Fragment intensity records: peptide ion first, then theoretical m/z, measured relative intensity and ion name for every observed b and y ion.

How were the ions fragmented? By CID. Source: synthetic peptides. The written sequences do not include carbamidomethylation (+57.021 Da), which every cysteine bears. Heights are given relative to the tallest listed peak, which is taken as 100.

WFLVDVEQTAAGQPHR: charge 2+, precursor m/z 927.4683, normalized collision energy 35
312.178 : 3% (y2+)
334.155 : 21% (b2+)
409.231 : 100% (y3+)
419.220 : 2% (y8++)
447.239 : 31% (b3+)
483.249 : 1% (y9++)
537.289 : 18% (y4+)
546.307 : 14% (b4+)
547.771 : 5% (y10++)
594.311 : 92% (y5+)
597.305 : 9% (y11++)
654.818 : 8% (y12++)
661.334 : 29% (b5+)
665.348 : 82% (y6+)
704.352 : 22% (y13++)
736.385 : 56% (y7+)
760.403 : 60% (b6+)
834.429 : 15% (y15++)
837.433 : 65% (y8+)
840.412 : 9% (b15++)
889.445 : 20% (b7+)
965.491 : 66% (y9+)
1017.504 : 13% (b8+)
1094.534 : 89% (y10+)
1118.552 : 14% (b9+)
1189.589 : 19% (b10+)
1193.602 : 65% (y11+)
1260.626 : 26% (b11+)
1308.629 : 92% (y12+)
1317.647 : 7% (b12+)
1407.698 : 30% (y13+)
1445.706 : 52% (b13+)
1520.782 : 14% (y14+)
1542.759 : 1% (b14+)
1679.818 : 22% (b15+)

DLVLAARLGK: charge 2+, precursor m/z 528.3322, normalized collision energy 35
204.134 : 3% (y2+)
229.118 : 43% (b2+)
308.200 : 1% (y6++)
317.218 : 5% (y3+)
328.187 : 44% (b3+)
364.742 : 16% (y7++)
370.227 : 1% (b7++)
414.277 : 56% (y8++)
441.271 : 11% (b4+)
470.819 : 23% (y9++)
473.319 : 10% (y4+)
512.308 : 9% (b5+)
544.357 : 37% (y5+)
583.345 : 3% (b6+)
615.394 : 77% (y6+)
728.478 : 100% (y7+)
739.446 : 9% (b7+)
827.546 : 19% (y8+)
852.530 : 9% (b8+)
909.552 : 8% (b9+)

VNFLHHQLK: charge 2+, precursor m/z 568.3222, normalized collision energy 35
214.119 : 28% (b2+)
260.197 : 13% (y2+)
331.690 : 9% (y5++)
361.187 : 52% (b3+)
374.698 : 2% (b6++)
388.255 : 23% (y3+)
438.727 : 28% (b7++)
461.767 : 98% (y7++)
474.271 : 8% (b4+)
495.269 : 47% (b8++)
518.788 : 54% (y8++)
525.314 : 91% (y4+)
611.330 : 50% (b5+)
662.373 : 100% (y5+)
748.389 : 38% (b6+)
775.457 : 56% (y6+)
876.448 : 34% (b7+)
922.526 : 43% (y7+)
989.532 : 56% (b8+)
1036.569 : 1% (y8+)

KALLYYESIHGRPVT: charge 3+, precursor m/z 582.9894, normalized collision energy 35
200.139 : 3% (b2+)
219.134 : 1% (y2+)
265.158 : 1% (y5++)
295.189 : 3% (b5++)
313.223 : 4% (b3+)
316.187 : 5% (y3+)
333.688 : 22% (y6++)
376.721 : 3% (b6++)
390.230 : 5% (y7++)
426.307 : 7% (b4+)
433.746 : 12% (y8++)
441.242 : 4% (b7++)
472.288 : 7% (y4+)
484.758 : 5% (b8++)
498.267 : 9% (y9++)
529.309 : 38% (y5+)
541.300 : 3% (b9++)
589.371 : 4% (b5+)
609.830 : 7% (b10++)
638.340 : 4% (b11++)
661.330 : 39% (y11++)
666.368 : 37% (y6+)
716.391 : 9% (b12++)
717.872 : 24% (y12++)
752.434 : 9% (b6+)
764.917 : 4% (b13++)
774.414 : 58% (y13++)
779.452 : 10% (y7+)
809.933 : 100% (y14++)
814.451 : 49% (b14++)
866.484 : 7% (y8+)
881.477 : 5% (b7+)
968.509 : 6% (b8+)
995.527 : 5% (y9+)
1081.593 : 6% (b9+)
1158.590 : 4% (y10+)
1321.654 : 1% (y11+)

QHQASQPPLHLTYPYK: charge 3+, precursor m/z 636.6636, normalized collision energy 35
233.114 : 3% (b4++)
266.125 : 5% (b2+)
310.176 : 2% (y2+)
389.186 : 2% (b7++)
407.229 : 15% (y3+)
461.245 : 15% (y7++)
517.787 : 5% (y8++)
552.253 : 8% (b5+)
570.292 : 7% (y4+)
614.840 : 83% (y10++)
619.325 : 13% (b11++)
669.849 : 17% (b12++)
671.340 : 22% (y5+)
678.869 : 5% (y11++)
680.311 : 3% (b6+)
722.385 : 32% (y12++)
757.904 : 100% (y13++)
784.424 : 15% (y6+)
821.933 : 60% (y14++)
881.439 : 8% (b15++)
921.483 : 12% (y7+)
1034.567 : 2% (y8+)
1131.620 : 7% (y9+)
1228.672 : 15% (y10+)

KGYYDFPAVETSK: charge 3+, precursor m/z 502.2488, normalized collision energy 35
282.155 : 6% (y5++)
335.193 : 7% (y3+)
366.200 : 100% (y7++)
387.676 : 10% (b6++)
436.203 : 23% (b7++)
439.735 : 7% (y8++)
464.235 : 14% (y4+)
471.721 : 21% (b8++)
512.250 : 3% (b4+)
521.256 : 7% (b9++)
563.304 : 25% (y5+)
585.777 : 3% (b10++)
627.277 : 33% (b5+)
634.341 : 25% (y6+)
636.301 : 2% (b11++)
731.393 : 38% (y7+)
774.346 : 68% (b6+)
942.436 : 5% (b8+)

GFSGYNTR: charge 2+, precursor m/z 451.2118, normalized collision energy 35
205.097 : 27% (b2+)
276.167 : 3% (y2+)
292.129 : 16% (b3+)
349.151 : 34% (b4+)
390.210 : 13% (y3+)
422.701 : 2% (y7++)
512.214 : 7% (b5+)
553.273 : 14% (y4+)
610.294 : 30% (y5+)
626.257 : 1% (b6+)
697.326 : 100% (y6+)

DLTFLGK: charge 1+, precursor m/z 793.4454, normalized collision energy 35
317.218 : 25% (y3+)
330.166 : 9% (b3+)
464.287 : 29% (y4+)
477.234 : 21% (b4+)
565.334 : 18% (y5+)
590.318 : 31% (b5+)
647.340 : 12% (b6+)
678.419 : 100% (y6+)

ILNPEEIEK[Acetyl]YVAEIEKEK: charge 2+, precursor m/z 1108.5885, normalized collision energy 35
341.218 : 1% (b3+)
404.250 : 3% (y3+)
533.293 : 6% (y4+)
567.314 : 1% (b5+)
646.377 : 10% (y5+)
696.356 : 7% (b6+)
775.420 : 9% (y6+)
809.440 : 3% (b7+)
825.435 : 6% (y13++)
846.457 : 22% (y7+)
889.957 : 2% (y14++)
938.483 : 100% (b8+)
945.525 : 15% (y8+)
995.504 : 59% (y16++)
1035.536 : 2% (b17++)
1052.046 : 4% (y17++)
1271.652 : 6% (b10+)
1278.694 : 18% (y10+)
1370.720 : 5% (b11+)
1407.737 : 23% (y11+)
1441.757 : 2% (b12+)
1520.821 : 14% (y12+)
1570.800 : 3% (b13+)
1649.863 : 6% (y13+)
1683.884 : 1% (b14+)
1778.906 : 1% (y14+)
1812.927 : 1% (b15+)
1875.959 : 8% (y15+)

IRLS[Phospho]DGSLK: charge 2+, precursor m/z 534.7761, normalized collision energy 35
202.629 : 2% (y4++)
260.197 : 19% (y2+)
270.192 : 24% (b2+)
275.641 : 5% (b4++)
333.155 : 3% (b5++)
343.641 : 6% (y6++)
347.229 : 12% (y3+)
361.665 : 11% (b6++)
383.277 : 10% (b3+)
400.184 : 7% (y7++)
404.250 : 100% (y4+)
405.181 : 18% (b7++)
461.723 : 12% (b8++)
478.234 : 49% (y8++)
519.277 : 61% (y5+)
550.275 : 4% (b4+)
665.302 : 56% (b5+)
686.276 : 12% (y6+)
722.323 : 10% (b6+)
799.360 : 6% (y7+)
809.355 : 12% (b7+)
922.439 : 10% (b8+)

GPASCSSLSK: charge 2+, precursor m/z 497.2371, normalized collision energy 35
147.113 : 2% (y1+)
155.081 : 19% (b2+)
226.119 : 25% (b3+)
234.145 : 14% (y2+)
313.151 : 11% (b4+)
341.165 : 3% (y6++)
347.229 : 6% (y3+)
384.681 : 2% (y7++)
420.200 : 11% (y8++)
434.261 : 13% (y4+)
468.726 : 31% (y9++)
473.181 : 5% (b5+)
521.293 : 28% (y5+)
560.213 : 2% (b6+)
647.245 : 2% (b7+)
681.324 : 52% (y6+)
760.329 : 8% (b8+)
768.356 : 100% (y7+)
839.393 : 63% (y8+)
847.361 : 4% (b9+)

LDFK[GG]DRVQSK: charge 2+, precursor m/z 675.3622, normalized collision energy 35
234.145 : 5% (y2+)
362.203 : 2% (y3+)
445.230 : 2% (b6++)
461.272 : 3% (y4+)
487.773 : 5% (y7++)
558.793 : 2% (b8++)
561.307 : 100% (y8++)
602.309 : 4% (b9++)
617.373 : 20% (y5+)
618.325 : 25% (b4+)
732.400 : 8% (y6+)
733.352 : 11% (b5+)
889.453 : 5% (b6+)
974.538 : 3% (y7+)
988.521 : 7% (b7+)
1116.580 : 14% (b8+)
1121.606 : 2% (y8+)
1203.612 : 4% (b9+)

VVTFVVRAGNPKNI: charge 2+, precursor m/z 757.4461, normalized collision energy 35
246.145 : 1% (y2+)
300.192 : 3% (b3+)
374.240 : 2% (y3+)
401.253 : 1% (b7++)
447.260 : 7% (b4+)
471.293 : 27% (y4+)
534.320 : 3% (y10++)
546.329 : 7% (b5+)
570.830 : 1% (b11++)
585.336 : 4% (y5+)
607.854 : 8% (y11++)
634.877 : 4% (b12++)
642.357 : 5% (y6+)
645.397 : 2% (b6+)
658.378 : 32% (y12++)
691.899 : 73% (b13++)
707.912 : 3% (y13++)
713.394 : 9% (y7+)
801.498 : 18% (b7+)
869.495 : 16% (y8+)
872.535 : 11% (b8+)
929.557 : 16% (b9+)
968.564 : 21% (y9+)
1043.600 : 100% (b10+)
1067.632 : 10% (y10+)
1140.652 : 2% (b11+)
1214.700 : 4% (y11+)
1268.747 : 10% (b12+)
1315.748 : 8% (y12+)